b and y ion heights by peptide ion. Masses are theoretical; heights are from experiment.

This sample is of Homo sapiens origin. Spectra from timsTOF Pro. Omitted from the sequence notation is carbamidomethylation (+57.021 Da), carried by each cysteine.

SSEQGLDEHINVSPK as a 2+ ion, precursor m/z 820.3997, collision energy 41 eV
* 244.166/80 y2
* 304.114/63 b3
* 331.198/80 y3
* 430.266/12 y4
* 432.173/68 b4
* 489.194/62 b5
* 544.309/99 y5
* 602.278/76 b6
* 657.393/100 y6
* 717.305/49 b7
* 794.452/64 y7
* 923.495/30 y8
* 983.406/48 b9
* 1038.521/58 y9
* 1096.491/83 b10
* 1151.605/44 y10
* 1208.627/28 y11
* 1309.602/12 b12
* 1336.686/11 y12
* 1396.634/63 b13

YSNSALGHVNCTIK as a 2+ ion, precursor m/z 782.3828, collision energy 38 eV
* 251.103/16 b2
* 260.197/28 y2
* 361.245/20 y3
* 365.146/20 b3
* 452.178/40 b4
* 521.275/29 y4
* 523.215/53 b5
* 635.318/50 y5
* 636.299/22 b6
* 693.320/6 b7
* 734.387/46 y6
* 830.379/26 b8
* 871.445/38 y7
* 928.467/100 y8
* 929.448/14 b9
* 1041.551/33 y9
* 1043.490/11 b10
* 1112.588/14 y10
* 1199.620/15 y11
* 1203.521/12 b11
* 1304.569/7 b12
* 1313.663/6 y12
* 1417.653/4 b13

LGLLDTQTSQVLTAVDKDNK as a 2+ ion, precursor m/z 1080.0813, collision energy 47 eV
* 261.156/55 y2
* 284.197/49 b3
* 376.183/90 y3
* 504.278/80 y4
* 512.308/100 b5
* 613.356/16 b6
* 619.305/96 y5
* 718.373/33 y6
* 741.414/20 b7
* 789.410/61 y7
* 842.462/55 b8
* 890.458/64 y8
* 1003.542/35 y9
* 1057.552/49 b10
* 1102.610/14 y10
* 1156.621/65 b11
* 1269.705/35 b12
* 1317.701/17 y12
* 1546.807/75 y14

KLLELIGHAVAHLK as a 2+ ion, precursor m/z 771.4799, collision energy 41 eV
* 260.197/51 y2
* 355.270/30 b3
* 397.256/81 y3
* 468.293/42 y4
* 484.313/49 b4
* 567.361/43 y5
* 597.397/25 b5
* 638.398/61 y6
* 710.481/68 b6
* 767.503/39 b7
* 775.457/38 y7
* 832.479/100 y8
* 904.561/33 b8
* 945.563/22 y9
* 975.599/11 b9
* 1058.647/41 y10
* 1074.667/45 b10
* 1145.704/11 b11
* 1187.690/35 y11
* 1282.763/24 b12
* 1300.774/44 y12
* 1413.858/22 y13

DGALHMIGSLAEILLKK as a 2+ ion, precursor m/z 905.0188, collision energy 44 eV
* 494.236/100 b5
* 501.376/67 y4
* 625.276/70 b6
* 1014.656/71 y9
* 1071.677/36 y10
* 1315.802/16 y12

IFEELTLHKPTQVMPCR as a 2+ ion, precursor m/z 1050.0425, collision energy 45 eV
* 261.160/57 b2
* 335.150/17 y2
* 390.202/100 b3
* 432.202/79 y3
* 519.245/98 b4
* 563.243/86 y4
* 733.377/38 b6
* 790.370/81 y6
* 846.461/17 b7
* 983.520/45 b8
* 988.470/78 y8
* 1111.615/55 b9
* 1116.565/19 y9
* 1253.624/17 y10

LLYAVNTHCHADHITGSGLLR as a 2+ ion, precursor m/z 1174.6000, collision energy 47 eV
* 390.239/65 b3
* 461.276/67 b4
* 703.410/78 y7
* 775.435/100 b7
* 912.494/80 b8
* 953.553/22 y9
* 1280.620/18 b11

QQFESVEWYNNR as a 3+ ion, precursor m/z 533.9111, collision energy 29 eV
* 376.677/80 y5++
* 441.199/63 y6++
* 490.733/100 y7++
* 533.235/57 b4
* 534.249/46 y8++
* 719.336/40 b6
* 736.334/49 y11++
* 752.347/21 y5
* 848.378/38 b7
* 881.390/48 y6

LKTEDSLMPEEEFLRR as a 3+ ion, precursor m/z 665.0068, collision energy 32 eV
* 242.186/33 b2
* 296.190/65 y4++
* 343.234/84 b3
* 538.280/100 y8++
* 587.304/61 b5
* 591.373/40 y4
* 660.342/63 y10++
* 703.858/52 y11++
* 720.415/65 y5
* 761.372/72 y12++
* 825.893/81 y13++
* 876.417/59 y14++

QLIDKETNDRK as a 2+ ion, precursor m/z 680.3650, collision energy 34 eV
* 242.150/46 b2
* 303.214/100 y2
* 355.234/53 b3
* 418.241/29 y3
* 470.261/17 b4
* 598.356/40 b5
* 633.331/33 y5
* 727.398/28 b6
* 762.374/39 y6
* 890.469/54 y7
* 1005.496/62 y8
* 1118.580/7 y9

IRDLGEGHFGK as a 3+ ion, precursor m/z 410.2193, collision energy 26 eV
* 204.134/50 y2
* 270.192/42 b2
* 273.145/36 y5++
* 351.203/47 y3
* 385.219/43 b3
* 422.719/29 y8++
* 439.728/48 b8++
* 480.233/28 y9++
* 488.262/29 y4
* 498.303/44 b4
* 513.262/25 b9++
* 545.283/22 y5
* 555.325/75 b5
* 674.326/16 y6
* 684.367/56 b6
* 731.347/19 y7
* 741.389/100 b7
* 878.448/29 b8

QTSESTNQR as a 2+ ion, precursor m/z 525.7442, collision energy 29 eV
* 230.114/22 b2
* 303.178/27 y2
* 417.220/10 y3
* 518.268/91 y4
* 533.220/18 b5
* 605.300/100 y5
* 734.343/35 y6
* 821.375/66 y7
* 876.369/40 b8
* 922.422/83 y8